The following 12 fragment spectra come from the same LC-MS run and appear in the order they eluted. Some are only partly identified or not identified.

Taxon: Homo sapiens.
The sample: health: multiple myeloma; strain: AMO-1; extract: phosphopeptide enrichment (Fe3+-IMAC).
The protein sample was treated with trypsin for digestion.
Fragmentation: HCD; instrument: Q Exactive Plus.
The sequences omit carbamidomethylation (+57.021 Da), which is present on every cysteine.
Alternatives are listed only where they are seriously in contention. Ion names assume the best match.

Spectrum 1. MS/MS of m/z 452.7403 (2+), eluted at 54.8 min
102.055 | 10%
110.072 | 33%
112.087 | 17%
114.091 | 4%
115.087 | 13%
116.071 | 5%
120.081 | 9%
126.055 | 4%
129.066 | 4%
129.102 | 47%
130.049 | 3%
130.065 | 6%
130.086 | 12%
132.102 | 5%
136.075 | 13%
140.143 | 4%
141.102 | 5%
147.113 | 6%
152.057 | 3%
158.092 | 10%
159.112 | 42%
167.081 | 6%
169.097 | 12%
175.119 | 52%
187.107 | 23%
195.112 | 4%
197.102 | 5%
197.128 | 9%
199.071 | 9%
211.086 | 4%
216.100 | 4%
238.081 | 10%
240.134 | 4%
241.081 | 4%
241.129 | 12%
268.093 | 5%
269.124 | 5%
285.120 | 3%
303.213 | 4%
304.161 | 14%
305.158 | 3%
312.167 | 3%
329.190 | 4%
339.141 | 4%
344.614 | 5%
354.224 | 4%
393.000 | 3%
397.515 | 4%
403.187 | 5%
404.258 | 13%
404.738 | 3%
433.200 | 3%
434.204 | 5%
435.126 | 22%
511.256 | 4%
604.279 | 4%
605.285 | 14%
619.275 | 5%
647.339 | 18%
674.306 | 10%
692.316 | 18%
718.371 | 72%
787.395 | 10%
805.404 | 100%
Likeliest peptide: no reliable match

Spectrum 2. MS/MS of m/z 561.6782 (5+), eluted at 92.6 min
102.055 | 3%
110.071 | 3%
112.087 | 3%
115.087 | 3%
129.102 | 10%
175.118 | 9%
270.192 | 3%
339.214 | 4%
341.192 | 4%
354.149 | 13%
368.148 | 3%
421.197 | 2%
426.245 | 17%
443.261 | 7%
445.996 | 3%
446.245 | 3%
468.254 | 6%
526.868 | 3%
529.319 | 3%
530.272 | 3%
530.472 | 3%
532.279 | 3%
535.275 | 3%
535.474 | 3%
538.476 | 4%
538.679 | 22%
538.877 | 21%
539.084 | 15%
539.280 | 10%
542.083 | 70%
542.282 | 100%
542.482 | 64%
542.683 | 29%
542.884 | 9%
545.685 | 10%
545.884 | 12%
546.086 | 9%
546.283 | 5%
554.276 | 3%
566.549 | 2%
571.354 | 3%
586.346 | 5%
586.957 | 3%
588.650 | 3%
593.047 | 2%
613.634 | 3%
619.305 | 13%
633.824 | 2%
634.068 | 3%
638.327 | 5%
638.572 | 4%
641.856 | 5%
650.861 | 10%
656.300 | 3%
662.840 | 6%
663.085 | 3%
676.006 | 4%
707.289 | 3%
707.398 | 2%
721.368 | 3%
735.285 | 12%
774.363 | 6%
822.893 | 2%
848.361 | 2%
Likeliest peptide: unknown

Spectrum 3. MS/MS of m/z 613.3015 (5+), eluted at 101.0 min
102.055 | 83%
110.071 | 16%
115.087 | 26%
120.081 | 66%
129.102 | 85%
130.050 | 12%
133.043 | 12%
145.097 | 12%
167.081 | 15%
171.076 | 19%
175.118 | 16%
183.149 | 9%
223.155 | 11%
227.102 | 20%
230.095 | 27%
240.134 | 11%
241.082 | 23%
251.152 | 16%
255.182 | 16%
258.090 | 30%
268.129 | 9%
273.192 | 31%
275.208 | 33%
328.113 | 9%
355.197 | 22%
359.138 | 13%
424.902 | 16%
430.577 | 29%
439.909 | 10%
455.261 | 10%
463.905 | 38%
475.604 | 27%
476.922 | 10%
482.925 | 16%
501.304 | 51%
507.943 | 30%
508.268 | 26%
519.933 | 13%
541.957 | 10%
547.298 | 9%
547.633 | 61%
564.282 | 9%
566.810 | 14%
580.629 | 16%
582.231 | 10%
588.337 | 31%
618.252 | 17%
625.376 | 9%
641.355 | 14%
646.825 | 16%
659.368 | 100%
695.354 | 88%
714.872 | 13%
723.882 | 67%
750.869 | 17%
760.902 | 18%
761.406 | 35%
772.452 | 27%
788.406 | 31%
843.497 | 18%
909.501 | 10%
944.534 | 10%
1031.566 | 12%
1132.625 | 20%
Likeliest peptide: no peptide assigned

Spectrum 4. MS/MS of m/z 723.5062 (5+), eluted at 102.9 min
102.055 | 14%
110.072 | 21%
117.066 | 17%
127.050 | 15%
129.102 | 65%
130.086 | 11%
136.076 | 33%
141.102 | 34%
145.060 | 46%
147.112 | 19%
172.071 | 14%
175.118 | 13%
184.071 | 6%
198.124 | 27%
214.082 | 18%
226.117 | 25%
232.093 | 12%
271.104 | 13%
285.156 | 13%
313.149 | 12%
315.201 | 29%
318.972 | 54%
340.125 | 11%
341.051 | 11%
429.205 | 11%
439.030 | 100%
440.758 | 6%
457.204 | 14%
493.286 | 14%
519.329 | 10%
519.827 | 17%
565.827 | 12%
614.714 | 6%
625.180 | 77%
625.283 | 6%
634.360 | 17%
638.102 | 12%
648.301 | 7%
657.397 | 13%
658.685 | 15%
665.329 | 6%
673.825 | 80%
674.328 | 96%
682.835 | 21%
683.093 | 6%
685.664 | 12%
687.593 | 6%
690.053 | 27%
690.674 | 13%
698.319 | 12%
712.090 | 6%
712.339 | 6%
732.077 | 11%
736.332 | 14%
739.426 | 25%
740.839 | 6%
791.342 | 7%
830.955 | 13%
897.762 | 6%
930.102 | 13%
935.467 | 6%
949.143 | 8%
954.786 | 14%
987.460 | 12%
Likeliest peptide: unassigned

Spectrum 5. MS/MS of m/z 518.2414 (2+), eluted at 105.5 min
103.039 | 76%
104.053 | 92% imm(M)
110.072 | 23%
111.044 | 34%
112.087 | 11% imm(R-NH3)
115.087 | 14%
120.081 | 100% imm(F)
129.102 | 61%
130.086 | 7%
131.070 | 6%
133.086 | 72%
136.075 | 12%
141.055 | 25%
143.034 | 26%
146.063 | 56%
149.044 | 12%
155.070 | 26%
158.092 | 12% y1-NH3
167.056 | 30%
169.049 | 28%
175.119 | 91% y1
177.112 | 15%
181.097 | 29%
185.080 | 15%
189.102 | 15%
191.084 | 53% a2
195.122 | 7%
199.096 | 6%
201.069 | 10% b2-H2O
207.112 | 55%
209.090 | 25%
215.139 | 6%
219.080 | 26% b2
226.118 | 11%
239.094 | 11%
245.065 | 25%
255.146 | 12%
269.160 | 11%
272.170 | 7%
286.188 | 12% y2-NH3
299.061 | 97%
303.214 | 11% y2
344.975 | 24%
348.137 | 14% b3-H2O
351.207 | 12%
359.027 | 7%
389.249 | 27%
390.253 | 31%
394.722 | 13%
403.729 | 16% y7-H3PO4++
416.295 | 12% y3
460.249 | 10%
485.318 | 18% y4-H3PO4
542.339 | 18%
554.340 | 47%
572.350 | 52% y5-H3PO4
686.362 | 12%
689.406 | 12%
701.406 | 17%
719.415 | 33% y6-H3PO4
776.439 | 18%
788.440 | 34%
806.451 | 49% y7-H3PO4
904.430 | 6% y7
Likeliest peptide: MSFSS(+79.97)LKR
Posterior probability: 90%
Runners-up: MSFS(+79.97)SLKR 5%
Elemental formula: C41H71N12O15PS
Protein's organism: Homo sapiens

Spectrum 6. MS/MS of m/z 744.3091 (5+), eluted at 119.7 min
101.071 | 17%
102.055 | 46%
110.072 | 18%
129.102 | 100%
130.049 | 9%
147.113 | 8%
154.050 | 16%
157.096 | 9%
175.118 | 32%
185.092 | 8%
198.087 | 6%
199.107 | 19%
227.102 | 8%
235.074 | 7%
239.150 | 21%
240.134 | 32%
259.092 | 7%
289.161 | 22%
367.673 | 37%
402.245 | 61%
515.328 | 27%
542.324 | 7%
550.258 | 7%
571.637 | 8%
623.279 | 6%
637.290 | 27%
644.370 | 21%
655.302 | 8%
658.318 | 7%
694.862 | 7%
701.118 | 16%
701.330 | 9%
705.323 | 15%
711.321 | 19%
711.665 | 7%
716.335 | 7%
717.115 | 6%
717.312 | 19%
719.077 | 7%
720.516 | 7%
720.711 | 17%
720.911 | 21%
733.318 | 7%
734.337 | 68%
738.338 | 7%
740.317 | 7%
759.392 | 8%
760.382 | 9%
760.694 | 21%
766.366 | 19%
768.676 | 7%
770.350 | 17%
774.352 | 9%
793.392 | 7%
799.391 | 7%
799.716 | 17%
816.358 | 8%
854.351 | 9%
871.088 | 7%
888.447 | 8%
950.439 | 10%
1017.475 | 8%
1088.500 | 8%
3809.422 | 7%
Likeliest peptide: not identified

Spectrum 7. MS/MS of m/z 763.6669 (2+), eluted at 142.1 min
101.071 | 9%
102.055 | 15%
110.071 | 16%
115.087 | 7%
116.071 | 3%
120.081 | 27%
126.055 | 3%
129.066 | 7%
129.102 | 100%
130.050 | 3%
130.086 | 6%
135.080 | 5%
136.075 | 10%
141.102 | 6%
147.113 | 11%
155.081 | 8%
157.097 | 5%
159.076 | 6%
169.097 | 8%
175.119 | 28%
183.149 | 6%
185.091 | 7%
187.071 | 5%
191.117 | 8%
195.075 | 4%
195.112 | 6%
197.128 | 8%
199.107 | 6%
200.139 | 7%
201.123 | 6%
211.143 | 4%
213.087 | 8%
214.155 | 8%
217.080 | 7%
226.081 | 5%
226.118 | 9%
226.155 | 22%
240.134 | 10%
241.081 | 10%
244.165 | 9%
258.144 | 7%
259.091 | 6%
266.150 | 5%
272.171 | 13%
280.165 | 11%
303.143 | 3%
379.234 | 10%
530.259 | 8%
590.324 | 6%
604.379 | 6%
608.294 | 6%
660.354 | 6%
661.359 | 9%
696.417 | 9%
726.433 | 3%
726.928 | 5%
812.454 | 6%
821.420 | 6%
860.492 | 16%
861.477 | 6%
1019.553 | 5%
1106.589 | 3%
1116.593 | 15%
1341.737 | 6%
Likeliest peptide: no reliable match

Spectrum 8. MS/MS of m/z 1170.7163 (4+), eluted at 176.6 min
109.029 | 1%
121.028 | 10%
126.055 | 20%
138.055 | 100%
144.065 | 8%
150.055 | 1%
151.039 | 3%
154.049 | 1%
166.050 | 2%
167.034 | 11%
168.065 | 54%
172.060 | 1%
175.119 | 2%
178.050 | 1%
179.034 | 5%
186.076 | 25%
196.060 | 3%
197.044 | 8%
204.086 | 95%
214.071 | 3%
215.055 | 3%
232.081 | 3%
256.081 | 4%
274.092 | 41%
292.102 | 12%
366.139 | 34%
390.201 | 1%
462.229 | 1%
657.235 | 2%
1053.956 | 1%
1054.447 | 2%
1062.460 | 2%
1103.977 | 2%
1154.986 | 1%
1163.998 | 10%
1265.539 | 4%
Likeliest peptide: no confident match

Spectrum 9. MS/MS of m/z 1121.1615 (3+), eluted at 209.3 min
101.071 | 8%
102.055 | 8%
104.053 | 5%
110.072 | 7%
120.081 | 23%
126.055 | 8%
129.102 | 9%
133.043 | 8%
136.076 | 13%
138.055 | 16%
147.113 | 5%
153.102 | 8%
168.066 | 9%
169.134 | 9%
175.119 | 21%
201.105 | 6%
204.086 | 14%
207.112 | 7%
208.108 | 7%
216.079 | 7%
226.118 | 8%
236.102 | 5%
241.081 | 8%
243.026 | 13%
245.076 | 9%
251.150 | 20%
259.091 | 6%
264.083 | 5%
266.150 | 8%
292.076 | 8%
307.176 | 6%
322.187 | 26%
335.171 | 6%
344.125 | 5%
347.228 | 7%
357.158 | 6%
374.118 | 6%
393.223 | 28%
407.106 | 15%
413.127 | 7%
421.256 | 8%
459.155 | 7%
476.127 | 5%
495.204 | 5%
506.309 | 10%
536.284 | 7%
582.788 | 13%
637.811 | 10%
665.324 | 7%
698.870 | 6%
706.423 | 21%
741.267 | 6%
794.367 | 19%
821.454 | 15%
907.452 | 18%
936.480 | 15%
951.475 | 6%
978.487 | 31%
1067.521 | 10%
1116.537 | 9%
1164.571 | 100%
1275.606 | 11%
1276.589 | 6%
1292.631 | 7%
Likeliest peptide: unidentified

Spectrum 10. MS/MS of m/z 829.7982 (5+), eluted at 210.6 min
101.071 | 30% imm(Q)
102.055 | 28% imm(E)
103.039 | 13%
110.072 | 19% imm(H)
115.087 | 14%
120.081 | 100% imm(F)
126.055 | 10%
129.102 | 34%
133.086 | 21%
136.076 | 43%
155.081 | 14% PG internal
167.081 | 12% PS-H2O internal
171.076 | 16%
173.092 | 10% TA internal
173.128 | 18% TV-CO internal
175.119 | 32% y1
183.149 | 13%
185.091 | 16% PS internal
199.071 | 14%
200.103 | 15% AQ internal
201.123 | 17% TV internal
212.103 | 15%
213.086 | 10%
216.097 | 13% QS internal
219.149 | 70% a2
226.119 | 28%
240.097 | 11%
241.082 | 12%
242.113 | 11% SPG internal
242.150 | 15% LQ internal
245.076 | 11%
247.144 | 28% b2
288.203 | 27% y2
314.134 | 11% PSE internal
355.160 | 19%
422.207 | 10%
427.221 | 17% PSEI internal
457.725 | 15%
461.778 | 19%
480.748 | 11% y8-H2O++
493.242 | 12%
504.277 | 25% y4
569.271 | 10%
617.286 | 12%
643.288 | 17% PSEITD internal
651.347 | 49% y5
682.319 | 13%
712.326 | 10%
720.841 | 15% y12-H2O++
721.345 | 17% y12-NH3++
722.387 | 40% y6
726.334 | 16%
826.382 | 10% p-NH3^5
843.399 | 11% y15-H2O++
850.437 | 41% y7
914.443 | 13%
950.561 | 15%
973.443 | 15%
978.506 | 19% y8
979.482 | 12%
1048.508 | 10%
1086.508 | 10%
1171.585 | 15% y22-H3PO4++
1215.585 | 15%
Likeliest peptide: VFPSEITDTVAASTAQSPGMNLSHSASSLS(+79.97)LQQAFSELR
Posterior probability: 20%
Runners-up: VFPSEITDTVAASTAQSPGMNLSHSASS(+79.97)LSLQQAFSELR 10%; VFPSEITDTVAASTAQS(+79.97)PGMNLSHSASSLSLQQAFSELR 5%; VFPSEITDTVAASTAQSPGMNLSHS(+79.97)ASSLSLQQAFSELR 5%

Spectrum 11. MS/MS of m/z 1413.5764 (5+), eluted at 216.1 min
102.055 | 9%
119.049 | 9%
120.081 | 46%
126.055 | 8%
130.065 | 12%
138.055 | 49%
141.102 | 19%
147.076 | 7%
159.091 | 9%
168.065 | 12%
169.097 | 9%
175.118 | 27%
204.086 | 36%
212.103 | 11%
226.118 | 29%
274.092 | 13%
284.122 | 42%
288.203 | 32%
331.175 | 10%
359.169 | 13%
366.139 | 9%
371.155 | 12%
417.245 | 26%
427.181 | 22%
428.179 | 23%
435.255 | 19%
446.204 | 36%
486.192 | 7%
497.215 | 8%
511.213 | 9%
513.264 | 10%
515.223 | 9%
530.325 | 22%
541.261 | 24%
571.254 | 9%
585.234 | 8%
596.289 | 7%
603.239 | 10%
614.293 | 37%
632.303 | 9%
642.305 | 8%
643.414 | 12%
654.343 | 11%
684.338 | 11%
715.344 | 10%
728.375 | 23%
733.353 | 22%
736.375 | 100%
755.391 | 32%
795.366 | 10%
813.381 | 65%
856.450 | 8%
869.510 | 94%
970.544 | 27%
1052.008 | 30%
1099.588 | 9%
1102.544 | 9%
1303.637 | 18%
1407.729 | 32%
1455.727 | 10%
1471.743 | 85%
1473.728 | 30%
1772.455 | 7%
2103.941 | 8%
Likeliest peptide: unknown

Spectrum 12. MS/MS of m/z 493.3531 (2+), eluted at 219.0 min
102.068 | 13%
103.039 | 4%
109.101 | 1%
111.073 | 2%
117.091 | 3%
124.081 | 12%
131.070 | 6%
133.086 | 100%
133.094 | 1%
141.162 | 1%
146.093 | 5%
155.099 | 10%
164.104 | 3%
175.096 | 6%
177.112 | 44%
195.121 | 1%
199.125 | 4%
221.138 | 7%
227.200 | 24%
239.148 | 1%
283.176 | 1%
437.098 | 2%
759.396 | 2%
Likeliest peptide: unassigned